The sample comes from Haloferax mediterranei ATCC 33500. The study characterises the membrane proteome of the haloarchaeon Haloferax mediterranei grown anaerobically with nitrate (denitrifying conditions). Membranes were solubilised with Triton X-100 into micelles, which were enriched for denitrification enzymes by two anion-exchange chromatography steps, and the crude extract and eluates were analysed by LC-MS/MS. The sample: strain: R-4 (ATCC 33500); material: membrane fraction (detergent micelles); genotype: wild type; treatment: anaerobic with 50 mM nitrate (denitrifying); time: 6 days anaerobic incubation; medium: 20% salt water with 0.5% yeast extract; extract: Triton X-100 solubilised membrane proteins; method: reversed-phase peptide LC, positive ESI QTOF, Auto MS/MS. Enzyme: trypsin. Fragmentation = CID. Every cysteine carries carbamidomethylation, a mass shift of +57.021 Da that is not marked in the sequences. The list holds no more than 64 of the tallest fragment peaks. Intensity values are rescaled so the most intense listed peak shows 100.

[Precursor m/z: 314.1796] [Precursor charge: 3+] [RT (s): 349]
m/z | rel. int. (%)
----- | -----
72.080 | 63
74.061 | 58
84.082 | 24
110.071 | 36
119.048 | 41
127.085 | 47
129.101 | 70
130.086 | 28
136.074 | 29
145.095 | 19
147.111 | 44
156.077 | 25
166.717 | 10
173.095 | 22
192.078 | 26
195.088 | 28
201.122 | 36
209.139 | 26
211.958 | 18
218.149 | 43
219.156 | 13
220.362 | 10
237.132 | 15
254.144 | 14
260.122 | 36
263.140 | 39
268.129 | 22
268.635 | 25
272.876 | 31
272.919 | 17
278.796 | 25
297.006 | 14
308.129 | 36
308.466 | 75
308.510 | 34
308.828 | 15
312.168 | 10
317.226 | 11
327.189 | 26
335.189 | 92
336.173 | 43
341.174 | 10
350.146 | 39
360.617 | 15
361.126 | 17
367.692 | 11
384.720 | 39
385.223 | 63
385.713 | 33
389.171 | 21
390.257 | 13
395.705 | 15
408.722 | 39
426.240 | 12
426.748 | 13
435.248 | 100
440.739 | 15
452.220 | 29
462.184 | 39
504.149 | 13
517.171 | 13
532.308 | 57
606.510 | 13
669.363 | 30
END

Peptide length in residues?
10 amino acid residues.

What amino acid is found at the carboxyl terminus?
Residue: lysine (K).

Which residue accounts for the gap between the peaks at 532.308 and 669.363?
Gap of 137.055 observed, consistent with residue mass 137.059 for histidine (H).

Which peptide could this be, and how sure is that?
ATVHGSAVAK - 99%

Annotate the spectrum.
* 72.080 = immonium V
* 74.061 = y1^2+
* 84.082 = immonium K-NH3
* 110.071 = immonium H
* 129.101 = y1-H2O
* 130.086 = y1-NH3
* 145.095 = a2
* 147.111 = y1
* 173.095 = b2
* 201.122 = y2-NH3
* 218.149 = y2
* 268.129 = b6-H2O^2+
* 335.189 = y7^2+
* 384.720 = y8^2+
* 426.240 = y9-H2O^2+
* 435.248 = y9^2+
* 532.308 = y6
* 669.363 = y7